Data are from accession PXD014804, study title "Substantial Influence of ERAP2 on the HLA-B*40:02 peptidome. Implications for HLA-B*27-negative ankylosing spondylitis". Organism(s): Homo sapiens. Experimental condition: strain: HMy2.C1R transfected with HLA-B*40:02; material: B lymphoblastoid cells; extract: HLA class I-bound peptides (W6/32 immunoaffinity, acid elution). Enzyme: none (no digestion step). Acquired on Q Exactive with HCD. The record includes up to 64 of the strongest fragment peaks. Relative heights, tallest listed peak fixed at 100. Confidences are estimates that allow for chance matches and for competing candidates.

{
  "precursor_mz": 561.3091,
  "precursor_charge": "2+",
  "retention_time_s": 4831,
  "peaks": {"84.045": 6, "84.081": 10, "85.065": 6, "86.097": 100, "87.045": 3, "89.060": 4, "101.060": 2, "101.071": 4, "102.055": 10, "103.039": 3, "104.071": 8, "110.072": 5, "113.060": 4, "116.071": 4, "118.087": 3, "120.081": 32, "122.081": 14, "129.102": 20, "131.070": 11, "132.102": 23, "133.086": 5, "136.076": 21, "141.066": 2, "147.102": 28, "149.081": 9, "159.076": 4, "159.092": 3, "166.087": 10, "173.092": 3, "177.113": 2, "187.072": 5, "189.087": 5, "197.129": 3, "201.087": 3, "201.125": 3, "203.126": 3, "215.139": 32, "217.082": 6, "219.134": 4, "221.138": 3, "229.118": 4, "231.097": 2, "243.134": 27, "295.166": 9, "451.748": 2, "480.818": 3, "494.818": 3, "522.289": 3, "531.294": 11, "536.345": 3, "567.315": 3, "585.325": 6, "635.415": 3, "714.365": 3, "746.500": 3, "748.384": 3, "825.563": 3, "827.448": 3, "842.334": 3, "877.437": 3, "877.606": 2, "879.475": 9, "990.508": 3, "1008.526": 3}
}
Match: LEEDVKIYL 99%
PTMs: none | Calculated mass: 1120.6016 Da | Precursor error: +1.8 ppm | Matched intensity: 49% | Bond coverage: 7 of 8 | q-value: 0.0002 | From protein: Integral membrane protein 2C (ITM2C, Q9NQX7) | Protein positions: 114-122 | Residues the ladder does not order: E3-D4
Ion assignments: 132.102 -> y1; 295.166 -> y2; 536.345 -> y4; 635.415 -> y5; 879.475 -> y7; 1008.526 -> y8; 243.134 -> b2; 714.365 -> b6; 827.448 -> b7; 990.508 -> b8; 215.139 -> a2; 84.045 -> imm. E-18; 84.081 -> imm. K-17; 86.097 -> imm. L/I; 102.055 -> imm. E; 136.076 -> imm. Y